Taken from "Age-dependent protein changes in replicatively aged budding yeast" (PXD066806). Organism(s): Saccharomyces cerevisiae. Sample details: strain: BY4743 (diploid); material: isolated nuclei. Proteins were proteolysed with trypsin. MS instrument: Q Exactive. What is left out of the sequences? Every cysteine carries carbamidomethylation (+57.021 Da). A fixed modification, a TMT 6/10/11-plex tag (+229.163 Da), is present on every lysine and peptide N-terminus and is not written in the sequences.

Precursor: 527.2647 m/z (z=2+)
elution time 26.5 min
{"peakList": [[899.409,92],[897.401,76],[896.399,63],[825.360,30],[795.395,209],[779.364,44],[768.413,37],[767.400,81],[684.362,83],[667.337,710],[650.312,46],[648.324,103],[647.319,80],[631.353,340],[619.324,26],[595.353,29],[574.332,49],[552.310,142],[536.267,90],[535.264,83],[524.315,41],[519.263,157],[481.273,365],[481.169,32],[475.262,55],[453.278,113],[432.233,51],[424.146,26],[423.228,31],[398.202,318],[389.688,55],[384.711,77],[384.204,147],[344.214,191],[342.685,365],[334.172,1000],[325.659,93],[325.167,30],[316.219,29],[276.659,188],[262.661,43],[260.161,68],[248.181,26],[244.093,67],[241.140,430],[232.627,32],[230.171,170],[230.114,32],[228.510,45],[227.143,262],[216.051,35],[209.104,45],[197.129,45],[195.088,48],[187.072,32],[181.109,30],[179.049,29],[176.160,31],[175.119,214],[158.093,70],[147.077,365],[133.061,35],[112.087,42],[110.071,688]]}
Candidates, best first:
  SSDQMTR 30%
  anything else 70%
Precursor neutral mass: 1052.515 Da
Assigned peaks:
mz,ion
175.119,y1 +R
535.264,y4 +QMT
519.263,b3 +SSD
647.319,b4 +Q
158.093,y1-NH3
619.324,a4
112.087,R-NH3 immonium
230.171,tag ion